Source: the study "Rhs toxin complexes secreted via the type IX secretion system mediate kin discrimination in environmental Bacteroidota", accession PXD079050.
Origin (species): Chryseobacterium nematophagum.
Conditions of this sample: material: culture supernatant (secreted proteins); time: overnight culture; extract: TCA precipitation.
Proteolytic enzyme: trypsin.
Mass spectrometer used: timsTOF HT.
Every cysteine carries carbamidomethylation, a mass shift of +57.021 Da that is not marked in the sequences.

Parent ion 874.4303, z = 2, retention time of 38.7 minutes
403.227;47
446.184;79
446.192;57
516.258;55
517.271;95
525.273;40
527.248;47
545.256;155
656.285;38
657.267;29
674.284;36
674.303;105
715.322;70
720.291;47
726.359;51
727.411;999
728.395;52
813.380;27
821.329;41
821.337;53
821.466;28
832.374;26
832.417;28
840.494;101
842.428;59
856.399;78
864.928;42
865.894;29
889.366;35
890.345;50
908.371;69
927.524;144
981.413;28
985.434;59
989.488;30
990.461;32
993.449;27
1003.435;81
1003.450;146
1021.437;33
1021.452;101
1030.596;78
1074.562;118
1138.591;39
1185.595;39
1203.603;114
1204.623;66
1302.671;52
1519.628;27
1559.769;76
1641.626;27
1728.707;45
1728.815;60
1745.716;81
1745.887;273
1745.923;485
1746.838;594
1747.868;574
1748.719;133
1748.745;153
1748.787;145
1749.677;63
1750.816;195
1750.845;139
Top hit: TSQ[Deamidated]QVEM[Oxidation]SIPINDLR - 65%; TSQQ[Deamidated]VEM[Oxidation]SIPINDLR - 35%
Localization is not certain.
Observed mass: 1746.846 Da
Marked peaks (first sequence): 727.411 is y6 | 545.256 is b5 | 927.524 is y8 | 1074.562 is y9 | 1203.603 is y10 | 674.303 is b6 | 840.494 is y7 | 1021.452 is b9 | 517.271 is y4 | 1003.435 is b9-H2O | 1559.769 is y13 | 908.371 is b8 | 842.428 is precursor-CH4SO++ | 446.192 is b4 | 821.337 is b7 | 1302.671 is y11 | 403.227 is y3 | 527.248 is b5-H2O | 1185.595 is y10-H2O | 656.285 is b6-H2O | 657.267 is b6-NH3